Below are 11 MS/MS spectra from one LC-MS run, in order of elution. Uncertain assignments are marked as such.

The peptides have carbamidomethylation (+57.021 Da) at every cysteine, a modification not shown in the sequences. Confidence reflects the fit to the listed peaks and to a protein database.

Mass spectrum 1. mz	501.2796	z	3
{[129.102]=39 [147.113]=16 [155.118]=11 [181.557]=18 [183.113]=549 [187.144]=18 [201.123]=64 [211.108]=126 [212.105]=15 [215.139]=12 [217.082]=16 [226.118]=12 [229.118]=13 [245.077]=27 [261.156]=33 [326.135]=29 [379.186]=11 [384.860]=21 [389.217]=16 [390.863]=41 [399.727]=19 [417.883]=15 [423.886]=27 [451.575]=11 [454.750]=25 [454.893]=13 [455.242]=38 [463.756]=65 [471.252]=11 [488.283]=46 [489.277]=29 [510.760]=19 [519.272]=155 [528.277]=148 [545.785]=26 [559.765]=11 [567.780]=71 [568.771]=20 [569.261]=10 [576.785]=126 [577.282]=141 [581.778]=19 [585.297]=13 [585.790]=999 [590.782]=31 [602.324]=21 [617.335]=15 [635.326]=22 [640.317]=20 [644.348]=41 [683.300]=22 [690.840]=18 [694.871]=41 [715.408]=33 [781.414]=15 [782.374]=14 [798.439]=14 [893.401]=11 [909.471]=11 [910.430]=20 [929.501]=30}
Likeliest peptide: ITTEKPAGAISGTQK
Posterior probability: 0.90
Other candidates: none
Modified residues: none
Chemical formula: C64H112N18O23
Mass error: +1.5 ppm
Bond coverage: 5 of 14
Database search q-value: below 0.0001
Organism: Mus musculus
Order not fixed by the main ion series: T3-K5, P6-G8, A9-Q14
Peak identities: 694.871 (y14++), 644.348 (y13++), 129.102 (y1-H2O), 929.501 (y10), 187.144 (a2), 147.113 (y1), 781.414 (b8-NH3), 798.439 (b8), 215.139 (b2)

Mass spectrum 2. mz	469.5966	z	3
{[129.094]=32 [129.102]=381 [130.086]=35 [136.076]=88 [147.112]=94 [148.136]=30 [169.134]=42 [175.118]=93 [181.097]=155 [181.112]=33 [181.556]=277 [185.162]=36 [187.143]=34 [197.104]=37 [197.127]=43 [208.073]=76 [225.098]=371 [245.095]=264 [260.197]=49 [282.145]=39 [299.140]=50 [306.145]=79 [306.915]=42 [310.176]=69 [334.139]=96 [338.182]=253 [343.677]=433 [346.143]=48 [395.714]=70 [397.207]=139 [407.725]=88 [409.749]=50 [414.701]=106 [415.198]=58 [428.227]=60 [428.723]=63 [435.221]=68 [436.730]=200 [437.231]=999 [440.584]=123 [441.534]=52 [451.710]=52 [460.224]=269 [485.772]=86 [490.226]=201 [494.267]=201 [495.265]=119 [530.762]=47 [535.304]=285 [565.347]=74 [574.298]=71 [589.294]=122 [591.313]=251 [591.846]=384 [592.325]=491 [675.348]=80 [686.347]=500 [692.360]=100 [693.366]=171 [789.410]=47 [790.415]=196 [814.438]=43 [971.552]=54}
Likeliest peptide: SHLVGVKPVEADR
Posterior probability: 0.99
Other candidates: none
Modified residues: none
Chemical formula: C61H103N19O19
Mass error: +0.1 ppm
Bond coverage: 11 of 12
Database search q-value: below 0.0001
Organism: Mus musculus
Order not fixed by the main ion series: A11-D12
Peak identities: 686.347 (y6), 343.677 (y6++), 591.846 (y11++), 225.098 (b2), 535.304 (y10++), 338.182 (b3), 490.226 (y4), 494.267 (b5), 181.097 (y3++), 440.584 (y12+++), 589.294 (y5), 175.118 (y1), 407.725 (y7++), 485.772 (y9++), 409.749 (b8++), 814.438 (y7), 197.104 (a2)
Likely also present: M[Oxidation]PTPPSYK (2+, m/z 468.73): 147.112 (y1), 245.095 (b2), 310.176 (y2), 346.143 (b3), 397.207 (y3), 591.313 (y5), 692.360 (y6), 789.410 (y7)

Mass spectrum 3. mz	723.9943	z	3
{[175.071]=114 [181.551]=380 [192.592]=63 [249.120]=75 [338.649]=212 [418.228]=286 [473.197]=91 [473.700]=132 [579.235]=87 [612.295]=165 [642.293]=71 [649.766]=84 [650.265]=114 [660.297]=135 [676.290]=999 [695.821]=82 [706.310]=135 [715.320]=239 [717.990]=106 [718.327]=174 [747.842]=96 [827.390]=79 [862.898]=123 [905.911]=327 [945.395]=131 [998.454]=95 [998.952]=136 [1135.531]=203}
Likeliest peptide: SSGQSAQLLSHEPGDPPCM[Oxidation]R
Posterior probability: 0.90
Other candidates: none
Modified residues: oxidation on M19
Chemical formula: C87H140N28O33S2
Mass error: +1.5 ppm
Bond coverage: 7 of 19
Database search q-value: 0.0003
Organism: Mus musculus
Order not fixed by the main ion series: G3-Q4, S5-L8, S10-E12, P13-D15, P17-R20
Peak identities: 676.290 (y5), 905.911 (y16++), 338.649 (y5++), 718.327 (p-NH3+++), 612.295 (y5-CH4SO), 998.952 (y18++ iso1), 706.310 (y12++), 945.395 (y8), 650.265 (y11++ iso1), 175.071 (b2), 717.990 (p-H2O+++), 747.842 (b15++), 998.454 (y18++), 473.197 (y8++), 579.235 (y4), 649.766 (y11++)

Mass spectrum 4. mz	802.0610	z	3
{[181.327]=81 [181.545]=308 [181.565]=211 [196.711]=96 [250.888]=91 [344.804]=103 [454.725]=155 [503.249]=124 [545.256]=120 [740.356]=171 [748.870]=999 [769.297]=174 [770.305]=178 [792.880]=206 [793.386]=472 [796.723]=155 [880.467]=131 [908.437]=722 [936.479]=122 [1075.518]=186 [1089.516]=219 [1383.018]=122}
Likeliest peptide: RCAPPASPAPPVNPATADAAGSGSGK
Posterior probability: 0.60
Other candidates: none
Peak identities: 748.870 (y17++), 908.437 (b9), 1089.516 (y13), 740.356 (b7), 454.725 (b9++), 503.249 (b10++), 545.256 (y13++)

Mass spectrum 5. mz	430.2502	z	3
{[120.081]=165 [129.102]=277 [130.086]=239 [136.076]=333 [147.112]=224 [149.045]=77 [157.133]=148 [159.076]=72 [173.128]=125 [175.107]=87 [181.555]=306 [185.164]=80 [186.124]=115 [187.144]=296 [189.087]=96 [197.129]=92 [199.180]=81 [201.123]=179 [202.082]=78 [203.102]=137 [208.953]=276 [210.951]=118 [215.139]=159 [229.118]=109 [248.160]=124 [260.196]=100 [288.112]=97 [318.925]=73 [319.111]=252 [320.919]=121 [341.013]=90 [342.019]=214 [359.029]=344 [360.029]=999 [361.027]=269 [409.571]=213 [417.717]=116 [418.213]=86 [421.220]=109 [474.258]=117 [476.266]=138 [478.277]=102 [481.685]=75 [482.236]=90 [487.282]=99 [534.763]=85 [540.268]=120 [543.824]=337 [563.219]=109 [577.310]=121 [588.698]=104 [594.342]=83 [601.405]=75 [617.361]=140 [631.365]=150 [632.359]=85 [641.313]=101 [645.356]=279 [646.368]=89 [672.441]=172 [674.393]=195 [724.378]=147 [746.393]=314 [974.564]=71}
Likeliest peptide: TTIEEDKIVLK
Posterior probability: 0.90
Other candidates: none
Modified residues: none
Chemical formula: C57H101N13O20
Mass error: +0.1 ppm
Bond coverage: 5 of 10
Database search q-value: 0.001
Organism: Mus musculus
Order not fixed by the main ion series: E4-V9
Peak identities: 543.824 (y9++), 129.102 (y1-H2O), 130.086 (y1-NH3), 147.112 (y1), 203.102 (b2), 478.277 (y8-H2O++), 260.196 (y2), 487.282 (y8++), 175.107 (a2), 594.342 (y10++)

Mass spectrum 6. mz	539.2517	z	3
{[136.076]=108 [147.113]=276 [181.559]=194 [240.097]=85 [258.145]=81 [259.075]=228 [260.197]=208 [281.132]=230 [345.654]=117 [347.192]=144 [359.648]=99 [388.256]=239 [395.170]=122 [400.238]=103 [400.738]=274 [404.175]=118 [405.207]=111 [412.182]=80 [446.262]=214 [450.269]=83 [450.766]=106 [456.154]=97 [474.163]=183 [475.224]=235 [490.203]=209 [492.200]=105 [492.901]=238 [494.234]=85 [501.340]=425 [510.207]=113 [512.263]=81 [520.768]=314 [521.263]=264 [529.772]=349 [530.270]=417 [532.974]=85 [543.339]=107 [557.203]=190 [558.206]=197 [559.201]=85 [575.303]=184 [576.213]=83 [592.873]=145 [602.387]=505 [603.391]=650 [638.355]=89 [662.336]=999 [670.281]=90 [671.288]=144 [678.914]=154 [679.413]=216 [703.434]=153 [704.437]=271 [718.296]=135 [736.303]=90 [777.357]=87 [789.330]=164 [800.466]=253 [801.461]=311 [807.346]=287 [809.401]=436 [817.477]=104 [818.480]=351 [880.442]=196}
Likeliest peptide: EGHWPEAFSEVAEK
Posterior probability: 0.99
Other candidates: none
Modified residues: none
Chemical formula: C73H102N18O24
Mass error: +1.1 ppm
Bond coverage: 8 of 13
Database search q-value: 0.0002
Organism: Mus musculus
Order not fixed by the main ion series: E1-W4, P5-E6, A12-E13
Peak identities: 662.336 (y6), 809.401 (y7), 807.346 (b7), 147.113 (y1), 446.262 (y4), 880.442 (y8), 575.303 (y5), 789.330 (b7-H2O), 347.192 (y3), 718.296 (b6-H2O), 395.170 (b7-H2O++), 404.175 (b7++), 510.207 (b4), 405.207 (y7++), 492.200 (b4-H2O), 359.648 (b6-H2O++), 736.303 (b6), 258.145 (y2-H2O)

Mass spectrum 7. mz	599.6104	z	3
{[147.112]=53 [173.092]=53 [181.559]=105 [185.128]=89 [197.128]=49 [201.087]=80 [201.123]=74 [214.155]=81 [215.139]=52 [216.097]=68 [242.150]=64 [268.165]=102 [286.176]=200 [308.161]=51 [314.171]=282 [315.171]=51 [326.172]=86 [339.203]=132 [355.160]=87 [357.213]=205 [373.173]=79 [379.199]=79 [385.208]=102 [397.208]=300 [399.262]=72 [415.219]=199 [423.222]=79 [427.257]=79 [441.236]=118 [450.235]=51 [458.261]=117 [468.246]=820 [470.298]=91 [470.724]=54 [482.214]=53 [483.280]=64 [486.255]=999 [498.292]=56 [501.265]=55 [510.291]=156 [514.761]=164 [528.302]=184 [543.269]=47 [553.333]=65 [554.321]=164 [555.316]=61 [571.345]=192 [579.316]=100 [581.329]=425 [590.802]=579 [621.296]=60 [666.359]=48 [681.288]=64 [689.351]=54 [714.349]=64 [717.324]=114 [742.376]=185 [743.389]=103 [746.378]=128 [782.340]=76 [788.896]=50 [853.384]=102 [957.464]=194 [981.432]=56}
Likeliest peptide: CTVQDLVQATSACESK
Posterior probability: 0.90
Other candidates: none
Modified residues: only the fixed ones
Chemical formula: C71H121N21O29S2
Mass error: +0.7 ppm
Bond coverage: 6 of 15
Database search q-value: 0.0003
Organism: Mus musculus
Order not fixed by the main ion series: C1-L6, S11-S15
Peak identities: 717.324 (b6), 853.384 (y8), 782.340 (y7), 681.288 (y6), 981.432 (y9), 482.214 (y9-H2O++), 147.112 (y1), 173.092 (y3-H2O++)

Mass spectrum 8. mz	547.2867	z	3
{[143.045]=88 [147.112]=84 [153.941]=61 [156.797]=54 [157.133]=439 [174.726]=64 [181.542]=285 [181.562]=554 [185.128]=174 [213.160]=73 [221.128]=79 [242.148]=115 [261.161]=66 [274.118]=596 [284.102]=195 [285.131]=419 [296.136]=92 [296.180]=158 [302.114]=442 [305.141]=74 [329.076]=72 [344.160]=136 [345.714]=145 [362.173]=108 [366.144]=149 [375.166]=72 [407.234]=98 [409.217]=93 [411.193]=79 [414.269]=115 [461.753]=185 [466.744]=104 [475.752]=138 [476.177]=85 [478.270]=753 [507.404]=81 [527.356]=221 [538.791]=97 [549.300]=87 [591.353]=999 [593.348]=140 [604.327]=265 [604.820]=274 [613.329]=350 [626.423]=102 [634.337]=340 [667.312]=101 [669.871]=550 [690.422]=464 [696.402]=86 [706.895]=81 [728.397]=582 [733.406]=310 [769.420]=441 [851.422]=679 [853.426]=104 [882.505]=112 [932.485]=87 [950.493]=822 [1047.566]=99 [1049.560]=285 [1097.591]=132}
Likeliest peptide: DWIQNTLGVSLEHK
Posterior probability: 0.90
Other candidates: none
Modified residues: none
Chemical formula: C73H114N20O23
Mass error: +1.0 ppm
Bond coverage: 6 of 13
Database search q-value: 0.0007
Organism: Mus musculus
Order not fixed by the main ion series: D1-W2, I3-Q4, N5-T6, G8-V9, S10-H13
Peak identities: 274.118 (a2), 669.871 (y12++), 302.114 (b2), 769.420 (y7), 613.329 (y5), 604.820 (y11-NH3++), 604.327 (y11-H2O++), 284.102 (b2-H2O), 1097.591 (y10), 882.505 (y8), 853.426 (b7-H2O), 549.300 (y10++), 147.112 (y1)
Likely also present: ALTGHLEEVVLAM[Oxidation]LK (3+, m/z 547.31): 185.128 (b2), 407.234 (y3), 478.270 (y4), 591.353 (y5), 690.422 (y6), 851.422 (b8), 950.493 (b9), 1047.566 (y9), 1049.560 (b10)

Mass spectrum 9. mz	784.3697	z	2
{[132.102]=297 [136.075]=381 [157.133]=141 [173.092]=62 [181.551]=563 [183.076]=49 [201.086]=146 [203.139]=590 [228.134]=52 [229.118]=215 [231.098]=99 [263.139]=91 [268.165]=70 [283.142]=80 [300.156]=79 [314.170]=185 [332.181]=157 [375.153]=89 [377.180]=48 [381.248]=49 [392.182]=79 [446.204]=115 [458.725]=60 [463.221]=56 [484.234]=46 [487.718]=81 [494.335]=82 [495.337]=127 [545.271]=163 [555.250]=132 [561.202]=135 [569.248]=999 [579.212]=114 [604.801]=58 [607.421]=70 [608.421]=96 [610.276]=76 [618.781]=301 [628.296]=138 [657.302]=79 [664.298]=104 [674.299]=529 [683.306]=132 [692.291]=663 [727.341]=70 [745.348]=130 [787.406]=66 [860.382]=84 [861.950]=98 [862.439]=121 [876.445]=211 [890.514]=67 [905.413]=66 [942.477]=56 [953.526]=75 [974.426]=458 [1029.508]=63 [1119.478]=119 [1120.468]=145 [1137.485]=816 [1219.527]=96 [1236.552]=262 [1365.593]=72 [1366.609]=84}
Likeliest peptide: TGDTGM[Oxidation]LPANYVEAI
Posterior probability: 0.99
Other candidates: none
Modified residues: oxidation on M6
Chemical formula: C67H106N16O25S
Mass error: +0.8 ppm
Bond coverage: 9 of 14
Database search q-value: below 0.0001
Organism: Mus musculus
Order not fixed by the main ion series: T1-T4, G5-M6, P8-A9
Peak identities: 1137.485 (b11), 692.291 (b7), 203.139 (y2), 974.426 (b10), 136.075 (imm. Y), 132.102 (y1), 1236.552 (b12), 229.118 (int(VE)), 876.445 (y8), 314.170 (y3-H2O), 545.271 (int(PANYV)), 332.181 (y3), 201.086 (int(EA)), 1120.468 (b11-NH3), 628.296 (b7-CH4SO), 561.202 (b6-H2O), 1119.478 (b11-H2O), 446.204 (int(PANY)), 579.212 (b6), 664.298 (a7), 1219.527 (b12-NH3), 263.139 (int(YV)), 375.153 (b4), 860.382 (b9), 283.142 (int(PAN)), 300.156 (int(VEA)), 392.182 (int(YVE)), 1365.593 (b13), 173.092 (int(EA-CO)), 463.221 (int(YVEA)), 183.076 (int(EA-H2O)), 377.180 (int(NYV))

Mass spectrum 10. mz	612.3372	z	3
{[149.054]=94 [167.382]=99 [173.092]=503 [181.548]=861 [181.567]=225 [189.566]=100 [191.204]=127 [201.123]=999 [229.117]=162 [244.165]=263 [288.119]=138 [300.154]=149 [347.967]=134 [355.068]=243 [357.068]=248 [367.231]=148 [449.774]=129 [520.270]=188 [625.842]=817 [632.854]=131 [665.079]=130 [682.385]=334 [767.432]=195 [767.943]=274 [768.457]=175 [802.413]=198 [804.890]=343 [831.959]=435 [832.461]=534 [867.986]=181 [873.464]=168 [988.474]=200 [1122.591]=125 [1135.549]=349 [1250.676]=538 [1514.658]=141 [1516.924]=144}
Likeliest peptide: TAEGLLPFAEAEAFLKK
Posterior probability: 0.90
Other candidates: none
Modified residues: none
Chemical formula: C86H135N19O25
Mass error: +1.2 ppm
Bond coverage: 3 of 16
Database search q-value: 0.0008
Organism: Mus musculus
Order not fixed by the main ion series: T1-A2, G4-L6, P7-K17
Peak identities: 625.842 (y11++), 1250.676 (y11), 832.461 (y15++ iso1), 173.092 (b2), 831.959 (y15++), 767.432 (y14++), 300.154 (int(EGL))

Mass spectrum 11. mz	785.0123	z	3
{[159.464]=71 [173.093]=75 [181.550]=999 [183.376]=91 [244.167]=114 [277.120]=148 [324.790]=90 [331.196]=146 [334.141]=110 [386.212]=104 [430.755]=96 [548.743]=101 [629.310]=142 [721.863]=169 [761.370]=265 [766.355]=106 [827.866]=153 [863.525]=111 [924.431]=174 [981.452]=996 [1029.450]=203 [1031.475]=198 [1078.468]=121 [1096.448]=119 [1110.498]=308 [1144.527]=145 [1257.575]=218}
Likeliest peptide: TAYSYFYEAFEGYDSIDSPK
Posterior probability: 0.90
Other candidates: none
Modified residues: none
Chemical formula: C110H145N21O37
Mass error: +1.7 ppm
Bond coverage: 8 of 19
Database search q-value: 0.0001
Organism: Mus musculus
Order not fixed by the main ion series: T1-A2, Y3-A9, D14-D17, P19-K20
Peak identities: 981.452 (y9), 1110.498 (y10), 761.370 (y7), 1257.575 (y11), 924.431 (y8), 277.120 (int(FE)), 331.196 (y3), 629.310 (y6-NH3), 1078.468 (b9-H2O), 1096.448 (b9), 244.167 (y2), 334.141 (int(FEG)), 173.093 (b2)

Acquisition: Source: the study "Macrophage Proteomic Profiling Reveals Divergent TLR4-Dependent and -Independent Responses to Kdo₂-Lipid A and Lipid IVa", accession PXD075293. The biological source of the sample is Mus musculus. Immortalized mouse bone-marrow-derived macrophages were stimulated with hexa-acylated Kdo2-lipid A or tetra-acylated lipid IVa extracellularly, by transfection, or by Pam3CSK4 priming followed by transfection (non-canonical inflammasome stimulation), and profiled by label-free proteomics. These runs are a pilot comparing acyloxyacyl hydrolase (AOAH) knockout and wild-type macrophages under double stimulation with Kdo2-lipid A. Sample conditions: strain: immortalized bone-marrow-derived macrophages (iBMDM); material: cells; genotype: wild type; treatment: Pam3CSK4 priming then transfected Kdo2-lipid A (double stimulation); time: 6 h priming then 24 h transfection. Protease used: trypsin. MS2 spectra: HCD, acquired on LTQ Orbitrap Elite.